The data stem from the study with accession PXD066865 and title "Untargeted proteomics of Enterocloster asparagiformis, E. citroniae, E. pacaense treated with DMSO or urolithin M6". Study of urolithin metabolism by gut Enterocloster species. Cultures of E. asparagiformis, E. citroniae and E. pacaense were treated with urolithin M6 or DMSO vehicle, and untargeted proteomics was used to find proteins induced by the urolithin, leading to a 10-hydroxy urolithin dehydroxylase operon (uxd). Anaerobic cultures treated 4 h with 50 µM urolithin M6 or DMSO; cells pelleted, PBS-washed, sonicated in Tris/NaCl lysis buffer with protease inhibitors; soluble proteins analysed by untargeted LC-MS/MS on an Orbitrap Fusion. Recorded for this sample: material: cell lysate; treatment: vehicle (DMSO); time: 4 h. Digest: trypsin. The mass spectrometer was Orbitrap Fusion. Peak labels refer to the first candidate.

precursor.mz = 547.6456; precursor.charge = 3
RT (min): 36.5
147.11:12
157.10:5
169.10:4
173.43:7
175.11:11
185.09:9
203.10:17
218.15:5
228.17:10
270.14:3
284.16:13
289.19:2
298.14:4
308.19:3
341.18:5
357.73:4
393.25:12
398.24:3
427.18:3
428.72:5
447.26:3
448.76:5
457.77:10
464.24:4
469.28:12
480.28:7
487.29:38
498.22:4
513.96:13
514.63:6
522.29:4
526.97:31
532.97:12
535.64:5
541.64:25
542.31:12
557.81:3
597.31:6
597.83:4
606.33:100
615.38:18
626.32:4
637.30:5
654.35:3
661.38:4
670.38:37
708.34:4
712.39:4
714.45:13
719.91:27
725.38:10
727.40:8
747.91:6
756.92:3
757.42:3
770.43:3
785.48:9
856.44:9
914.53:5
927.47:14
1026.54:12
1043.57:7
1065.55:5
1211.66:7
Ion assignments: 147.11 is y1+ +K | 218.15 is y2+ +A | 289.19 is y3+ +A | 487.29 is y5+ +PT | 615.38 is y6+ +K | 308.19 is y6++ | 714.45 is y7+ +V | 357.73 is y7++ | 785.48 is y8+ +A | 393.25 is y8++ | 914.53 is y9+ +E | 457.77 is y9++ | 1043.57 is y10+ +E | 522.29 is y10++ | 557.81 is y11++ +A | 1211.66 is y12+ +P | 606.33 is y12++ | 670.38 is y13++ +K | 447.26 is y13+++ | 719.91 is y14++ +V | 480.28 is y14+++ | 770.43 is y15++ +T | 513.96 is y15+++ | 203.10 is b2+ +TT | 727.40 is b7+ | 856.44 is b8+ +E | 428.72 is b8++ | 927.47 is b9+ +A | 464.24 is b9++ | 1026.54 is b10+ +V | 712.39 is b14++ | 747.91 is b15++ +A | 469.28 is y5-H2O+ | 448.76 is y9-H2O++ | 661.38 is y13-H2O++ | 185.09 is b2-H2O+ | 284.16 is b3-H2O+ | 175.11 is a2+ | 541.64 is p-H2O+++ | 169.10 is internal PA | 228.17 is internal VK | 270.14 is internal PTA | 298.14 is internal PAE | 341.18 is internal PTAA | 398.24 is internal KPTA | 427.18 is internal PAEE | 498.22 is internal PAEEA
ID: TTVKPAEEAVKPTAAK
P(correct): 99%
Modified residues: none
Elemental formula: C72H125N19O24
Error: +0.3 ppm
Share of listed intensity explained: 81%
Backbone bonds with an ion: 14 of 15
Residues whose order the peaks leave open: P12-T13